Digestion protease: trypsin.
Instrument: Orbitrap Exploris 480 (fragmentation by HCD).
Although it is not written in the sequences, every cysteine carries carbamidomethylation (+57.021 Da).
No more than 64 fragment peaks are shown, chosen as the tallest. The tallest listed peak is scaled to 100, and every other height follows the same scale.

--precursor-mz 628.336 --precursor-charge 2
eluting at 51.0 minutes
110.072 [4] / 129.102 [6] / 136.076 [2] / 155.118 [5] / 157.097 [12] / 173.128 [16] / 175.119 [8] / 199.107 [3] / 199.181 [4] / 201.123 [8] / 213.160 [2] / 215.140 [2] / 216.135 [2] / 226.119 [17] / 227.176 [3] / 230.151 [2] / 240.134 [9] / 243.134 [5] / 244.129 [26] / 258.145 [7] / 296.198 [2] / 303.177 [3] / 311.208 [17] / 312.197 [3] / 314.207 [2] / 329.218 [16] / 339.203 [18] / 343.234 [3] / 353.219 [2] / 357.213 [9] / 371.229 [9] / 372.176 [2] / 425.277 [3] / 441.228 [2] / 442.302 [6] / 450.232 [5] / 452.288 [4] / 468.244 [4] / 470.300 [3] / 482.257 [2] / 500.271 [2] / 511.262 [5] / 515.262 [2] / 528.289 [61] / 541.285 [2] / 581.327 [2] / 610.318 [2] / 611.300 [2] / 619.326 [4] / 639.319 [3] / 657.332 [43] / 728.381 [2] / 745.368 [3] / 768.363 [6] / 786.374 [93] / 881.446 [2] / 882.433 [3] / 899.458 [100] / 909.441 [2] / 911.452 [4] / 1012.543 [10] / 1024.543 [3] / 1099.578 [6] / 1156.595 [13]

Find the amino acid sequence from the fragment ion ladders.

Precursor m/z = 628.336, charge = 2+, neutral mass = 1254.657 Da.

y series, read from the C-terminus, starting from water plus a proton (19.018):
y1 175.119: +156.101 = R
y2 303.177: +128.058 = Q
y4 528.289: +225.112 = tentatively P + Q, order unknown
y5 657.332: +129.043 = E
y6 786.374: +129.042 = E
y7 899.458: +113.084 = L/I
y8 1012.543: +113.085 = L/I
y9 1099.578: +87.035 = S
y10 1156.595: +57.017 = G
From the last y ion up to MH+: 99.07 = V

Take a proton (1.007) as the start and read the b series from the N-terminus:
b? 157.097: +156.090 = tentatively R, or G + V, order unknown
b? 244.129: +87.032 = S
b? 357.213: +113.084 = L/I
b? 470.300: +113.087 = L/I
b? 728.381: +258.081 = a gap consistent with E + E

Sequence with mass gaps: VGSLLEE(225.112 Da)QR. Leu and Ile weigh the same, so both are written L.

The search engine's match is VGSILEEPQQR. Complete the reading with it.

Gap 225.112 -> PQ (225.111)
The whole peptide comes to 1254.657 Da, against 1254.657 measured.

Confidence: near certain
Interpreted peaks: [(129.102, "a2"), (157.097, "b2"), (173.128, "int SI-CO"), (175.119, "y1"), (199.181, "int IL-CO"), (201.123, "int SI"), (215.140, "int LE-CO"), (216.135, "a3"), (226.119, "b3-H2O"), (227.176, "int IL"), (240.134, "int GSI-H2O"), (243.134, "int LE"), (244.129, "b3"), (258.145, "int GSI"), (296.198, "int SIL-H2O"), (303.177, "y2"), (314.207, "int SIL"), (329.218, "a4"), (339.203, "b4-H2O"), (357.213, "b4"), (371.229, "int GSIL"), (372.176, "int LEE"), (441.228, "y7-H2O²⁺"), (442.302, "a5"), (450.232, "y7²⁺"), (452.288, "b5-H2O"), (470.300, "b5"), (511.262, "y4-NH3"), (528.289, "y4"), (541.285, "y9-H2O²⁺"), (581.327, "b6-H2O"), (619.326, "parent-H2O²⁺"), (639.319, "y5-H2O"), (657.332, "y5"), (728.381, "b7"), (768.363, "y6-H2O"), (786.374, "y6"), (881.446, "y7-H2O"), (882.433, "y7-NH3"), (899.458, "y7"), (1012.543, "y8"), (1099.578, "y9"), (1156.595, "y10")]